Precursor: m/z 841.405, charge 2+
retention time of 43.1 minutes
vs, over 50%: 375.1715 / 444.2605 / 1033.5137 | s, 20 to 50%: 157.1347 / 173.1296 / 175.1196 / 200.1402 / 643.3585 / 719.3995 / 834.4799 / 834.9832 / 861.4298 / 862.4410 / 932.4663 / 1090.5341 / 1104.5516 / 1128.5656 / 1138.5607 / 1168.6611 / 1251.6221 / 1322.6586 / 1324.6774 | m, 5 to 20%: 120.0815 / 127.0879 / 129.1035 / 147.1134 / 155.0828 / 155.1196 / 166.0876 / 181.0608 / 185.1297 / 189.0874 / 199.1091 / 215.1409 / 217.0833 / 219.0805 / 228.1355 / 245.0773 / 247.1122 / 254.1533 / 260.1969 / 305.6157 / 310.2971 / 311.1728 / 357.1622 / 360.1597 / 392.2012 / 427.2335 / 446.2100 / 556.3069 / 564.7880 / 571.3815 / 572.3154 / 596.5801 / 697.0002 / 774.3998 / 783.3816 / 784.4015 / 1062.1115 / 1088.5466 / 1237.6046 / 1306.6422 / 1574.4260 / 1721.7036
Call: N(+0.98)LMAFATASMAQPATR [highly likely, 85%]
PTMs: deamidation on N1; Elemental formula: C71H116N20O23S2; Theoretical neutral mass: 1680.7964 Da; Matched intensity: 36%; Source protein: Ribonuclease P protein subunit p25 (RPP25, Q9BUL9); Neutral mass: 1680.795 Da
Identified fragments: 175.1196 (y1), 444.2605 (y4), 572.3154 (y5), 643.3585 (y6), 774.3998 (y7), 861.4298 (y8), 932.4663 (y9), 1033.5137 (y10), 1104.5516 (y11), 1251.6221 (y12), 1322.6586 (y13), 360.1597 (b3), 427.2335 (y4-NH3), 120.0815 (imm(F)), 862.4410 (y8 isotope)

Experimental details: Derived from Homo sapiens. Digestion of the proteins employed trypsin. Fragmentation method: HCD.